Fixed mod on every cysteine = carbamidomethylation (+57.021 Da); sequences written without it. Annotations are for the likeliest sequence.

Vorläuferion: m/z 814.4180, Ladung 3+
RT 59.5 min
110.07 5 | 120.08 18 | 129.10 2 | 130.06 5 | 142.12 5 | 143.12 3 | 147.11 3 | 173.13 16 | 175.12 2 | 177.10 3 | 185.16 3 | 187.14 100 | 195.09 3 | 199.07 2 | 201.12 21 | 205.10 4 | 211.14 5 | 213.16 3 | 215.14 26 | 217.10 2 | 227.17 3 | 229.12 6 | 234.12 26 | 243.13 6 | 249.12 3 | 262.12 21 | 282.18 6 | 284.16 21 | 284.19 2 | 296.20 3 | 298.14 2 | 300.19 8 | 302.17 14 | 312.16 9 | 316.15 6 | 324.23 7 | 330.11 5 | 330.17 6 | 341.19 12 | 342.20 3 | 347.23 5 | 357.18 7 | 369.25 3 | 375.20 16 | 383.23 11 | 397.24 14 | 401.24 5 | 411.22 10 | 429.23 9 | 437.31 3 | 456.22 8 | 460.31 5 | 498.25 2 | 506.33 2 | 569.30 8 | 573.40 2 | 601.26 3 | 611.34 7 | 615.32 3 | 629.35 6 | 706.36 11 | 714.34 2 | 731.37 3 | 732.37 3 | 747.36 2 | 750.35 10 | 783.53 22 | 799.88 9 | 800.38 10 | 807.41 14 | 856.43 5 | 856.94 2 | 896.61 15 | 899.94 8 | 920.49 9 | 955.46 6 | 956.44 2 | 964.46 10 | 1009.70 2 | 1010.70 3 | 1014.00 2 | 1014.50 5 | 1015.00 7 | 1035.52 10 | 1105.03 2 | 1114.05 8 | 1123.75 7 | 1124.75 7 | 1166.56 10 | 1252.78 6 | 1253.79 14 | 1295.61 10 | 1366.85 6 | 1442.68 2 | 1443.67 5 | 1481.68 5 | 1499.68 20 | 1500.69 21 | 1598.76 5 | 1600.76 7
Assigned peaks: 147.11 = y1 | 341.19 = y3 | 456.22 = y4 | 569.30 = y5 | 706.36 = y6 | 807.41 = y7 | 920.49 = y8 | 1035.52 = y9 | 1166.56 = y10 | 1295.61 = y11 | 1442.68 = y12 | 1499.68 = y13 | 750.35 = y13^2 | 1598.76 = y14 | 799.88 = y14^2 | 856.43 = y15^2 | 899.94 = y16^2 | 964.46 = y17^2 | 1014.00 = y18^2 | 1114.05 = y20^2 | 215.14 = b2 | 302.17 = b3 | 129.10 = y1-18 | 1481.68 = y13-18 | 955.46 = y17-18^2 | 284.16 = b3-18 | 397.24 = b4-18 | 187.14 = a2 | 173.13 = int(IS-28) | 177.10 = int(GF-28) | 185.16 = int(LV-28) | 195.09 = int(GH) | 201.12 = int(IS) | 205.10 = int(GF) | 213.16 = int(LV) | 229.12 = int(VE) | 282.18 = int(SLV-18) | 298.14 = int(VES-18) | 300.19 = int(SLV) | 316.15 = int(VES) | 342.20 = int(LVE) | 429.23 = int(SLVE) | 110.07 = immonium H | 120.08 = immonium F | 1014.50 = y18^2 13C | 1015.00 = y18^2 13C2 | 1500.69 = y13 13C
Match: TISLVESLVGFEMDITHLDGHK, 0.99
Mods: none
Precursor mass error: +0.6 ppm
Bond coverage: 19 of 21
Neutral mass: 2440.232 Da
Residues the ladder does not order: T1-I2, G20-H21

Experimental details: The origin of the sample is Homo sapiens. The method of fragmentation was HCD.